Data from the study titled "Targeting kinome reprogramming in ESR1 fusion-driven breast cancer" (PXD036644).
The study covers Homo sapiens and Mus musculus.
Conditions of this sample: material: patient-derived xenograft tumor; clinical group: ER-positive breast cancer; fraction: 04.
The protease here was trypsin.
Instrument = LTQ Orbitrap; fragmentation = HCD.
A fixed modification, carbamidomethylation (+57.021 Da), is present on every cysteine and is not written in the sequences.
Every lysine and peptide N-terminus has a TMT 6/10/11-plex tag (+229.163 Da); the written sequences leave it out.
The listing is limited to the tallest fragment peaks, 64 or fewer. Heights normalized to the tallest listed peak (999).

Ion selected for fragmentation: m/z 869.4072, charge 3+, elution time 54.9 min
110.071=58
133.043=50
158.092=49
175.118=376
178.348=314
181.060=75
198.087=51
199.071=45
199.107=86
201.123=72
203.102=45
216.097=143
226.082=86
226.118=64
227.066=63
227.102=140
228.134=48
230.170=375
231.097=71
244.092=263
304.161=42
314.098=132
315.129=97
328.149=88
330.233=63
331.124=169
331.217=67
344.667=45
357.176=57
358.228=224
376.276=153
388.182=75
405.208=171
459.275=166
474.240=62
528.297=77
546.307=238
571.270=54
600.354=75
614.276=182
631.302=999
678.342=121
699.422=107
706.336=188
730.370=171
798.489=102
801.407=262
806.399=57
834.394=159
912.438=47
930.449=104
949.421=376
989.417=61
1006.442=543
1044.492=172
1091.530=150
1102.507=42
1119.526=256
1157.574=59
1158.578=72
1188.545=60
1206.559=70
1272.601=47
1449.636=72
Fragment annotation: 133.043 immonium C(cam), 158.092 y1-NH3, 175.118 y1, 198.087 internal SQ-H2O, 199.107 internal PE-CO, 201.123 internal LS, 203.102 internal ET-CO, 216.097 internal SQ, 227.102 internal PE, 228.134 internal LN, 230.170 tag ion, 231.097 internal ET, 244.092 internal QD, 304.161 y2, 315.129 internal NEA, 328.149 internal PET, 330.233 a1, 331.124 internal SQD, 357.176 y6-NH3 2+, 358.228 b1, 388.182 y3-NH3, 405.208 y3, 459.275 b2, 528.297 b3-H2O, 546.307 b3, 614.276 y5-NH3, 631.302 y5, 678.342 a4, 706.336 b4, 730.370 y6, 801.407 y7, 806.399 a5, 834.394 b5, 912.438 y8-H2O, 930.449 y8, 949.421 b6, 989.417 b7-NH3, 1006.442 b7, 1044.492 y9, 1091.530 a8, 1102.507 b8-NH3, 1119.526 b8, 1157.574 y10, 1158.578 y10 13C, 1188.545 b9-H2O, 1206.559 b9, 1272.601 y11, 1449.636 b11
Best candidate: QTSCQDGLSQDLNEAVPETER, 0.99
Modifications: only the fixed ones | Molecular formula: C102[13C]4H173N30[15N]O43S | Theoretical neutral mass: 2605.2129 Da | Error: -5.0 ppm | Explained intensity: 83% | Backbone bonds with an ion: 19 of 20 | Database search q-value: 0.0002 | Precursor neutral mass: 2605.200 Da